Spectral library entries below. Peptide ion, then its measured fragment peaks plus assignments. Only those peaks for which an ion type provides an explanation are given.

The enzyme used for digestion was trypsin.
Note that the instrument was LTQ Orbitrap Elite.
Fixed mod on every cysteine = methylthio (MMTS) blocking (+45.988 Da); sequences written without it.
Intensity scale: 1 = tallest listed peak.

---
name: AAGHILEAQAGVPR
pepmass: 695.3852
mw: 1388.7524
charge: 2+
mz: [940.521, 337.162, 1053.604, 450.246, 827.437, 309.167, 698.394, 422.251, 272.172, 563.330, 692.371, 110.071, 627.358, 1118.596, 428.261, 499.298, 195.088, 255.145, 251.150, 167.093, 763.411, 595.836, 223.155, 891.468, 962.510, 624.346, 1019.530, 175.119, 379.210, 266.123, 686.379, 1247.693, 659.865, 371.240, 115.086, 809.426]
intensity: [1.000, 0.673, 0.562, 0.466, 0.384, 0.325, 0.259, 0.233, 0.195, 0.155, 0.112, 0.111, 0.107, 0.090, 0.081, 0.080, 0.067, 0.064, 0.062, 0.054, 0.054, 0.050, 0.048, 0.041, 0.040, 0.037, 0.037, 0.034, 0.032, 0.031, 0.024, 0.023, 0.022, 0.021, 0.015, 0.014]
label: ["y9", "b4", "y10", "b5", "y8", "a4", "y7", "a5", "y2", "b6", "b7", "imm. H", "y6", "b12", "y4", "y5", "internal GH", "y2-NH3", "internal HI", "internal GH-CO", "b8", "y11 2+", "internal HI-CO", "b9", "b10", "y12 2+", "b11", "y1", "internal AGHI", "internal AGH", "p-H2O 2+", "y12", "y13 2+", "y3", "a2", "y8-H2O"]
Match confidence: 99%